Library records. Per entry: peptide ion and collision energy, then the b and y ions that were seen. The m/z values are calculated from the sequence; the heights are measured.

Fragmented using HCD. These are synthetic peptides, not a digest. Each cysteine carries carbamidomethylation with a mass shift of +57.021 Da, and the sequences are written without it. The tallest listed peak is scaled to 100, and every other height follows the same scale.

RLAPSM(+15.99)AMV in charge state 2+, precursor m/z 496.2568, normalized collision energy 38
- pico m/z 118.086, int. 28.8 y1+
- pico m/z 219.645, int. 4.1 b4++
- pico m/z 249.127, int. 22.2 y2+
- pico m/z 270.192, int. 7.4 b2+
- pico m/z 336.679, int. 8.3 b6++
- pico m/z 341.230, int. 59.4 b3+
- pico m/z 525.314, int. 46.0 b5+
- pico m/z 672.350, int. 91.0 b6+
- pico m/z 743.387, int. 100.0 b7+
- pico m/z 874.427, int. 8.8 b8+

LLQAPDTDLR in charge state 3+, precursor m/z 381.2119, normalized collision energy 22
- pico m/z 175.119, int. 5.7 y1+
- pico m/z 227.175, int. 11.4 b2+
- pico m/z 394.201, int. 3.0 y7++
- pico m/z 458.230, int. 100.0 y8++
- pico m/z 514.772, int. 84.3 y9++
- pico m/z 787.394, int. 3.9 y7+

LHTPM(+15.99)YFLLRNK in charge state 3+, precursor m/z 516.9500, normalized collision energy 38
- pico m/z 147.113, int. 9.1 y1+
- pico m/z 225.129, int. 0.7 b4++
- pico m/z 251.150, int. 86.7 b2+
- pico m/z 261.156, int. 12.0 y2+
- pico m/z 265.674, int. 2.7 y4++
- pico m/z 298.647, int. 8.3 b5++
- pico m/z 322.216, int. 5.2 y5++
- pico m/z 352.198, int. 29.6 b3+
- pico m/z 395.750, int. 3.7 y6++
- pico m/z 417.257, int. 18.8 y3+
- pico m/z 449.251, int. 3.1 b4+
- pico m/z 477.282, int. 2.7 y7++
- pico m/z 530.341, int. 64.8 y4+
- pico m/z 550.800, int. 3.5 y8++
- pico m/z 596.286, int. 23.3 b5+
- pico m/z 599.326, int. 9.4 y9++
- pico m/z 643.425, int. 100.0 y5+
- pico m/z 649.850, int. 4.4 y10++
- pico m/z 759.349, int. 8.4 b6+
- pico m/z 790.493, int. 49.1 y6+
- pico m/z 953.557, int. 31.7 y7+
- pico m/z 1100.592, int. 4.7 y8+

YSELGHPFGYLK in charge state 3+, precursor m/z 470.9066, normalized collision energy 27
- pico m/z 147.113, int. 12.9 y1+
- pico m/z 251.103, int. 15.1 b2+
- pico m/z 260.197, int. 6.0 y2+
- pico m/z 344.158, int. 1.5 b6++
- pico m/z 362.705, int. 16.7 y6++
- pico m/z 380.145, int. 1.6 b3+
- pico m/z 423.260, int. 1.1 y3+
- pico m/z 431.235, int. 8.5 y7++
- pico m/z 459.745, int. 15.9 y8++
- pico m/z 466.219, int. 0.8 b8++
- pico m/z 480.282, int. 5.3 y4+
- pico m/z 493.229, int. 0.4 b4+
- pico m/z 494.730, int. 0.6 b9++
- pico m/z 516.287, int. 28.2 y9++
- pico m/z 576.261, int. 0.2 b10++
- pico m/z 580.809, int. 31.3 y10++
- pico m/z 624.325, int. 100.0 y11++
- pico m/z 627.350, int. 5.1 y5+
- pico m/z 687.310, int. 2.0 b6+
- pico m/z 724.403, int. 45.3 y6+
- pico m/z 861.462, int. 3.0 y7+
- pico m/z 918.483, int. 9.2 y8+
- pico m/z 988.452, int. 4.2 b9+
- pico m/z 1031.567, int. 2.9 y9+
- pico m/z 1151.516, int. 0.9 b10+

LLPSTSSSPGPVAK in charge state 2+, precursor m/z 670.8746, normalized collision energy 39
- pico m/z 147.113, int. 34.1 y1+
- pico m/z 218.150, int. 19.5 y2+
- pico m/z 227.175, int. 7.8 b2+
- pico m/z 414.271, int. 16.2 y4+
- pico m/z 471.293, int. 10.7 y5+
- pico m/z 557.791, int. 8.3 y12++
- pico m/z 568.345, int. 100.0 y6+
- pico m/z 655.377, int. 18.3 y7+
- pico m/z 742.409, int. 20.8 y8+
- pico m/z 829.441, int. 22.8 y9+
- pico m/z 930.489, int. 29.2 y10+
- pico m/z 1017.521, int. 39.6 y11+
- pico m/z 1114.574, int. 10.8 y12+

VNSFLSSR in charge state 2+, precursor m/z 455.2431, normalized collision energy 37
- pico m/z 175.119, int. 32.6 y1+
- pico m/z 214.119, int. 38.4 b2+
- pico m/z 231.637, int. 0.6 y4++
- pico m/z 262.151, int. 12.1 y2+
- pico m/z 301.151, int. 9.4 b3+
- pico m/z 305.171, int. 0.7 y5++
- pico m/z 349.183, int. 61.6 y3+
- pico m/z 448.219, int. 0.2 b4+
- pico m/z 462.267, int. 100.0 y4+
- pico m/z 561.303, int. 0.3 b5+
- pico m/z 609.336, int. 40.1 y5+
- pico m/z 648.335, int. 0.4 b6+
- pico m/z 696.367, int. 92.3 y6+
- pico m/z 810.410, int. 44.3 y7+

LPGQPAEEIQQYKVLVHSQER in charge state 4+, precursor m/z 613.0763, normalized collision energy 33
- pico m/z 175.119, int. 10.8 y1+
- pico m/z 211.144, int. 11.3 b2+
- pico m/z 260.130, int. 0.9 y4++
- pico m/z 268.166, int. 6.0 b3+
- pico m/z 304.162, int. 2.4 y2+
- pico m/z 328.659, int. 24.8 y5++
- pico m/z 378.193, int. 4.8 y6++
- pico m/z 396.224, int. 27.9 b4+
- pico m/z 420.235, int. 2.0 y10+++
- pico m/z 432.220, int. 6.1 y3+
- pico m/z 434.735, int. 4.1 y7++
- pico m/z 462.921, int. 1.0 y11+++
- pico m/z 484.270, int. 7.9 y8++
- pico m/z 493.277, int. 1.4 b5+
- pico m/z 505.607, int. 4.3 y12+++
- pico m/z 519.252, int. 35.5 y4+
- pico m/z 543.302, int. 7.0 y13+++
- pico m/z 548.317, int. 12.0 y9++
- pico m/z 564.314, int. 3.7 b6+
- pico m/z 586.316, int. 3.9 y14+++
- pico m/z 629.330, int. 3.5 y15+++
- pico m/z 629.849, int. 14.7 y10++
- pico m/z 653.009, int. 5.0 y16+++
- pico m/z 656.311, int. 33.3 y5+
- pico m/z 673.362, int. 2.1 b18+++
- pico m/z 685.360, int. 100.0 y17+++
- pico m/z 693.357, int. 5.1 b7+
- pico m/z 693.878, int. 10.8 y11++
- pico m/z 728.047, int. 0.6 y18+++
- pico m/z 741.883, int. 0.9 b13++
- pico m/z 747.054, int. 1.3 y19+++
- pico m/z 755.379, int. 16.3 y6+
- pico m/z 757.907, int. 14.9 y12++
- pico m/z 779.405, int. 4.6 y20+++
- pico m/z 791.417, int. 4.4 b14++
- pico m/z 814.449, int. 9.3 y13++
- pico m/z 822.399, int. 16.1 b8+
- pico m/z 847.959, int. 1.3 b15++
- pico m/z 868.464, int. 16.0 y7+
- pico m/z 878.971, int. 7.4 y14++
- pico m/z 935.483, int. 6.2 b9+
- pico m/z 943.492, int. 12.9 y15++
- pico m/z 967.532, int. 10.5 y8+
- pico m/z 979.010, int. 12.1 y16++
- pico m/z 1027.537, int. 19.3 y17++
- pico m/z 1063.542, int. 1.5 b10+
- pico m/z 1095.627, int. 3.3 y9+
- pico m/z 1120.077, int. 1.3 y19++
- pico m/z 1191.600, int. 0.8 b11+
- pico m/z 1258.690, int. 2.3 y10+
- pico m/z 1354.664, int. 0.8 b12+
- pico m/z 1386.749, int. 1.2 y11+
- pico m/z 1514.807, int. 0.9 y12+

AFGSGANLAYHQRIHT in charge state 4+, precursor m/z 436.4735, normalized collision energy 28
- pico m/z 129.066, int. 5.8 y2++
- pico m/z 176.108, int. 0.7 y4+++
- pico m/z 219.113, int. 37.1 b2+
- pico m/z 257.124, int. 27.5 y2+
- pico m/z 276.134, int. 6.7 b3+
- pico m/z 327.688, int. 1.6 y5++
- pico m/z 342.514, int. 1.6 y8+++
- pico m/z 363.166, int. 1.8 b4+
- pico m/z 370.208, int. 6.2 y3+
- pico m/z 380.209, int. 4.7 y9+++
- pico m/z 396.217, int. 51.3 y6++
- pico m/z 418.223, int. 13.7 y10+++
- pico m/z 420.188, int. 9.6 b5+
- pico m/z 460.909, int. 3.3 y12+++
- pico m/z 477.749, int. 65.0 y7++
- pico m/z 489.920, int. 5.1 y13+++
- pico m/z 491.225, int. 9.7 b6+
- pico m/z 513.267, int. 100.0 y8++
- pico m/z 526.310, int. 14.5 y4+
- pico m/z 569.809, int. 52.4 y9++
- pico m/z 605.268, int. 10.1 b7+
- pico m/z 626.831, int. 63.5 y10++
- pico m/z 654.368, int. 42.2 y5+
- pico m/z 662.349, int. 26.9 y11++
- pico m/z 690.860, int. 76.1 y12++
- pico m/z 718.352, int. 1.5 b8+
- pico m/z 734.376, int. 9.7 y13++
- pico m/z 762.887, int. 16.3 y14++
- pico m/z 791.427, int. 30.8 y6+
- pico m/z 836.421, int. 1.5 y15++
- pico m/z 954.490, int. 19.4 y7+
- pico m/z 1025.528, int. 12.3 y8+

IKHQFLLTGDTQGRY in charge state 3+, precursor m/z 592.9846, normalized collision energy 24
- pico m/z 182.081, int. 17.5 y1+
- pico m/z 242.186, int. 9.7 b2+
- pico m/z 262.135, int. 2.6 y4++
- pico m/z 312.659, int. 12.1 y5++
- pico m/z 327.690, int. 4.3 b5++
- pico m/z 338.182, int. 1.3 y2+
- pico m/z 370.172, int. 3.0 y6++
- pico m/z 379.245, int. 4.1 b3+
- pico m/z 384.232, int. 42.2 b6++
- pico m/z 395.204, int. 30.4 y3+
- pico m/z 398.683, int. 3.2 y7++
- pico m/z 440.774, int. 80.7 b7++
- pico m/z 449.207, int. 42.4 y8++
- pico m/z 491.298, int. 54.4 b8++
- pico m/z 505.749, int. 12.7 y9++
- pico m/z 507.304, int. 7.0 b4+
- pico m/z 519.808, int. 14.7 b9++
- pico m/z 523.262, int. 29.4 y4+
- pico m/z 562.291, int. 3.1 y10++
- pico m/z 577.322, int. 30.3 b10++
- pico m/z 624.310, int. 37.2 y5+
- pico m/z 627.846, int. 11.9 b11++
- pico m/z 635.825, int. 3.9 y11++
- pico m/z 654.372, int. 11.1 b5+
- pico m/z 691.875, int. 8.9 b12++
- pico m/z 739.337, int. 27.8 y6+
- pico m/z 767.456, int. 27.8 b6+
- pico m/z 768.384, int. 8.4 y13++
- pico m/z 796.358, int. 100.0 y7+
- pico m/z 832.431, int. 4.5 y14++
- pico m/z 880.540, int. 25.7 b7+
- pico m/z 897.406, int. 91.2 y8+
- pico m/z 981.588, int. 4.1 b8+
- pico m/z 1010.490, int. 19.4 y9+
- pico m/z 1038.609, int. 2.5 b9+
- pico m/z 1123.574, int. 2.1 y10+
- pico m/z 1153.636, int. 2.0 b10+

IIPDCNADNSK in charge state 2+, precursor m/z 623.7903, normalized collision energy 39
- pico m/z 147.113, int. 25.9 y1+
- pico m/z 227.175, int. 24.0 b2+
- pico m/z 234.145, int. 36.7 y2+
- pico m/z 348.188, int. 60.8 y3+
- pico m/z 463.215, int. 51.7 y4+
- pico m/z 510.706, int. 45.4 y9++
- pico m/z 534.252, int. 45.1 y5+
- pico m/z 648.295, int. 36.8 y6+
- pico m/z 808.325, int. 75.9 y7+
- pico m/z 923.352, int. 100.0 y8+
- pico m/z 1020.405, int. 68.3 y9+

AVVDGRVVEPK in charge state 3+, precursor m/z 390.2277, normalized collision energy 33
- pico m/z 147.113, int. 34.4 y1+
- pico m/z 171.113, int. 24.3 b2+
- pico m/z 244.166, int. 100.0 y2+
- pico m/z 392.737, int. 21.2 y7++
- pico m/z 450.251, int. 23.0 y8++
- pico m/z 472.277, int. 1.6 y4+
- pico m/z 499.785, int. 27.9 y9++
- pico m/z 571.345, int. 1.3 y5+
- pico m/z 784.468, int. 6.5 y7+
- pico m/z 899.495, int. 23.4 y8+
- pico m/z 998.563, int. 1.9 y9+

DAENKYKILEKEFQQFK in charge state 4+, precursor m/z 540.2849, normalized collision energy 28
- pico m/z 147.113, int. 78.5 y1+
- pico m/z 187.071, int. 41.1 b2+
- pico m/z 294.181, int. 23.0 y2+
- pico m/z 316.114, int. 17.6 b3+
- pico m/z 437.243, int. 23.1 y10+++
- pico m/z 479.942, int. 15.0 y11+++
- pico m/z 481.751, int. 21.2 b8++
- pico m/z 487.924, int. 19.0 b12+++
- pico m/z 534.296, int. 82.8 y12+++
- pico m/z 542.277, int. 30.5 y8++
- pico m/z 550.298, int. 13.4 y4+
- pico m/z 598.819, int. 83.2 y9++
- pico m/z 615.009, int. 53.8 y14+++
- pico m/z 655.361, int. 82.8 y10++
- pico m/z 658.023, int. 100.0 y15+++
- pico m/z 666.862, int. 18.0 b11++
- pico m/z 681.702, int. 50.4 y16+++
- pico m/z 697.367, int. 43.1 y5+